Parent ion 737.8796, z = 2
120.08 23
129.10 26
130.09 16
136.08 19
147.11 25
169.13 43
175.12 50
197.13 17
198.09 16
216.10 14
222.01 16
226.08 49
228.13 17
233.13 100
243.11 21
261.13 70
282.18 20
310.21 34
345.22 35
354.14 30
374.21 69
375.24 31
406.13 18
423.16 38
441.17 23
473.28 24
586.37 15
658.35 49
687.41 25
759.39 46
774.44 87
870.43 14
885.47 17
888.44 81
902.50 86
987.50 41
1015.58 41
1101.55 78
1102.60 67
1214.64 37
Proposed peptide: M(ox)LLNVETPADVTR
Certainty: 99%
Mods: oxidation on M1
Calculated monoisotopic mass: 1473.7497 Da
Precursor error: -3.4 ppm
Explained intensity: 48%
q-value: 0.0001
Protein: Ribosomal oxygenase 2 (Riox2, Q8CD15)
Species: Mus musculus
Residues whose order the peaks leave open: M1-L2, P8-D10, V11-T12
Peak identities:
ion	m/z
y1	175.12
b2-CH4SO	197.13
internal LN	228.13
a2	233.13
b2	261.13
b3-CH4SO	310.21
b3	374.21
y3	375.24
y6	658.35
y7	759.39
y8-H2O	870.43
y8	888.44
y9	987.50
y10	1101.55
y11	1214.64

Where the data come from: Source organism: Mus musculus. Sample details: material: male germ cells; fraction: fraction 2. Enzyme: trypsin. The instrument in this experiment was Q Exactive HF; ions were fragmented by HCD.